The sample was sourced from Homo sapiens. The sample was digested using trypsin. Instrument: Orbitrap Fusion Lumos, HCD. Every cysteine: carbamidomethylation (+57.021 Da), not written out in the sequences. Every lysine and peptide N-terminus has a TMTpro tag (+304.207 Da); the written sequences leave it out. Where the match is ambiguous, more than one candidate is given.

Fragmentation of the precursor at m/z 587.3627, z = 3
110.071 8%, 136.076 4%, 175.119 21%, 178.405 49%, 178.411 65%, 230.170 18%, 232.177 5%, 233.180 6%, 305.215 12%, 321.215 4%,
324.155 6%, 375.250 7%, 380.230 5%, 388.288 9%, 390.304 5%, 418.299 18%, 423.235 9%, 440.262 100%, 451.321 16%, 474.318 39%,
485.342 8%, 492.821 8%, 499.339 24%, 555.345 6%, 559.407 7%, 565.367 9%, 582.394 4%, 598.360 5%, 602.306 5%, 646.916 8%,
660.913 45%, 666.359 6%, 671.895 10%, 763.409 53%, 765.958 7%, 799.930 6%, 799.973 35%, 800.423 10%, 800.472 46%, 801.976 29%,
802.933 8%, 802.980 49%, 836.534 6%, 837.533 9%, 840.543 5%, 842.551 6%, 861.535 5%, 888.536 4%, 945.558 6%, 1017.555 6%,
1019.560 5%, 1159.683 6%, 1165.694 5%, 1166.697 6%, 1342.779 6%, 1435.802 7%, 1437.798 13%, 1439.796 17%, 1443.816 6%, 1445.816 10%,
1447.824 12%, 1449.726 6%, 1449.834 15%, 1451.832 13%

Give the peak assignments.
y1 175.119
tag ion 305.215
internal-PPQ(+0.98) 324.155
a1 390.304
b1 418.299
y4-NH3 423.235
y4 440.262
b3++ 499.339
b2 565.367
y8++ 598.360
b6++ 660.913
y6 666.359
y9++ 671.895
y7 763.409
y9 1342.779

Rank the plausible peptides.
LFKPPQ(+0.98)PPAR
Estimated confidence: 0.98

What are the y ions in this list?
y1, y4, y6, y7, y8 and y9.

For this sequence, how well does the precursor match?
The theoretical value, m/z 587.3620, yields a relative error of +1.2 ppm.